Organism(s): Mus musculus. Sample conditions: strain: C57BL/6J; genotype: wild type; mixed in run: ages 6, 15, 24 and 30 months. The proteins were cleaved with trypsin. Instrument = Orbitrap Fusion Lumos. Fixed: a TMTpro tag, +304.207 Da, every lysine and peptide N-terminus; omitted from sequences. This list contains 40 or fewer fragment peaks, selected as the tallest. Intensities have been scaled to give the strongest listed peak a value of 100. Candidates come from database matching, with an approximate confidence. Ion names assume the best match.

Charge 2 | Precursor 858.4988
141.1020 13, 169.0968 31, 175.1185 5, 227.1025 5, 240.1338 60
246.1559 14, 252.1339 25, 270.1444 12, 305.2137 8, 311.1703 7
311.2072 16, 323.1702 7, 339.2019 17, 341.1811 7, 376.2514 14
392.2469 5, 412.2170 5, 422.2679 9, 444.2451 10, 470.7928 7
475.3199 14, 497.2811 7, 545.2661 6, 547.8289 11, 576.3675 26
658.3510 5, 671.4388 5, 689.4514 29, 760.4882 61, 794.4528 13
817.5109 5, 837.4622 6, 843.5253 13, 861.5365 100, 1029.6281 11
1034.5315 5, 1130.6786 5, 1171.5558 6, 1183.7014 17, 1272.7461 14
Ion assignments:
y5 444.2451
b1 376.2514
b2 475.3199
b3 576.3675
b4 689.4514
b5 760.4882
b6 861.5365
b8 1029.6281
b9 1130.6786
b11 1272.7461
b4-18 671.4388
b6-18 843.5253
b10-18 1183.7014
int. PA-28 141.1020
int. PA 169.0968
int. AAP 240.1338
int. ATP-18 252.1339
int. ATP 270.1444
int. AAPA 311.1703
int. PAAV 339.2019
int. ATPA 341.1811
int. PATAA 412.2170
whole tag 305.2137
Proposed sequence: AVTIATPATAAPAAVS - 0.99
Theoretical neutral mass: 1714.9790 Da; Precursor error: +2.4 ppm; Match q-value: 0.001; Protein: Serine/arginine repetitive matrix protein 1 (Srrm1, Q52KI8); Protein positions: 877-892; Protein's organism: Mus musculus; Observed mass: 1714.983 Da; Order not shown by the fragments: P7-A8, P12-S16